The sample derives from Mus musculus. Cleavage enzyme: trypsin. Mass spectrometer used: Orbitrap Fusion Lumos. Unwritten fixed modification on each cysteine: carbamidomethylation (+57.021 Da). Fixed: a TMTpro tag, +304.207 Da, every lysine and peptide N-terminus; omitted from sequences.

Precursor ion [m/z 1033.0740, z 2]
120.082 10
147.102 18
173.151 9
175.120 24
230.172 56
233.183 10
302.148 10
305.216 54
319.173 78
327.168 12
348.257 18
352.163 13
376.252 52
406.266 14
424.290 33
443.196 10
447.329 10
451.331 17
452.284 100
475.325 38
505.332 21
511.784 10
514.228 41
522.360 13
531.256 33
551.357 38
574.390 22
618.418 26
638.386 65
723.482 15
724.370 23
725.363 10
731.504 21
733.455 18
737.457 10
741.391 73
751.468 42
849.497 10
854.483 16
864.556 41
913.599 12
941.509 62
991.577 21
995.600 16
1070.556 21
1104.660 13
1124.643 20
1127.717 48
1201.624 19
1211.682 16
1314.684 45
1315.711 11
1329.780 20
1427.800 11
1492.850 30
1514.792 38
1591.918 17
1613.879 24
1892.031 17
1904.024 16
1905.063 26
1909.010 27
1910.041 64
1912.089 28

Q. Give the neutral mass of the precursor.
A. The neutral mass is 2064.133 Da, from (m/z − 1.00728) × 2.

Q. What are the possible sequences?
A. FVSILMESIPLPDRGS
Confidence: confident, 99%
Next best: none in contention

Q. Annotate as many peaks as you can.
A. b1 = 452.284, y3 = 319.173, y7 = 741.391, b3 = 638.386, y9 = 941.509, whole tag = 305.216, y12 = 1314.684, b4 = 751.468, b5 = 864.556, y5-NH3 = 514.228, b2 = 551.357, y14 = 1514.792, a1 = 424.290, y5 = 531.256, y15 = 1613.879, y7-NH3 = 724.370, y10 = 1070.556, b7 = 1124.643, b4-H2O = 733.455, b8 = 1211.682, y8 = 854.483, b6 = 995.600, a4 = 723.482, y3-NH3 = 302.148, Imm-F = 120.082

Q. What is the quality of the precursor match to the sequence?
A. Since the calculated m/z is 1033.0698, the error works out to +4.1 ppm.

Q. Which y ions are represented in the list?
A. y3, y5, y7, y8, y9, y10, y12, y14 and y15.

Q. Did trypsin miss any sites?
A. 1, after R14.